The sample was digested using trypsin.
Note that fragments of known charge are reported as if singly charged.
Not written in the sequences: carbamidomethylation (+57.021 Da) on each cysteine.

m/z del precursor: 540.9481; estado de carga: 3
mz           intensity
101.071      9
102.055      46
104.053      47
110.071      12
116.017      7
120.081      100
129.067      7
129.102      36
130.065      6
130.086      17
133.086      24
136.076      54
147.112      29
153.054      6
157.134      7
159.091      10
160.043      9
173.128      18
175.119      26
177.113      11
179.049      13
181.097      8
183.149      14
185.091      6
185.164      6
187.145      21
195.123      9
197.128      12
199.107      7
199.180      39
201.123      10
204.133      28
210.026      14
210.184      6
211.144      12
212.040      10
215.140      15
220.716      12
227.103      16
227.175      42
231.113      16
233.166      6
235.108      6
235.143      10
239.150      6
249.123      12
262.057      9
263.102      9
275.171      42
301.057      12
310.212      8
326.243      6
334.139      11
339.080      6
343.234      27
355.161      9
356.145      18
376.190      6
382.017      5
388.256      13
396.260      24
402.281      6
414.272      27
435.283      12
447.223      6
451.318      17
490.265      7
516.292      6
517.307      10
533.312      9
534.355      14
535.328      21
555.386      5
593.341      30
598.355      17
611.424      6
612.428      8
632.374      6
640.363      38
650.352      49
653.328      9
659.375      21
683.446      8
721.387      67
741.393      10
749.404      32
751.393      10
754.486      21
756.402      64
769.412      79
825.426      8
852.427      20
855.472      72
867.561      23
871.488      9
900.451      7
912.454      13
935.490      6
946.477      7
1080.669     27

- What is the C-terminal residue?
  It is lysine (K).

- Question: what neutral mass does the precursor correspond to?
  First m/z − 1.00728, then × 3: 1619.822 Da.

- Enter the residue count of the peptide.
  Residue count: 15.

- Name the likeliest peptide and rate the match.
  KLATPEEMADFLAGK (prob. 99%)

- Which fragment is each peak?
  102.055 imm(E); 104.053 imm(M); 120.081 imm(F); 129.102 y1-H2O; 130.086 y1-NH3; 147.112 y1; 204.133 y2; 275.171 y3; 334.139 internal ADF; 356.145 internal PEE; 388.256 y4; 396.260 b4-H2O; 414.272 b4; 447.223 internal ADFL; 535.328 y5; 640.363 b6; 650.352 y6; 721.387 y7; 751.393 b7-H2O; 769.412 b7; 852.427 y8; 900.451 b8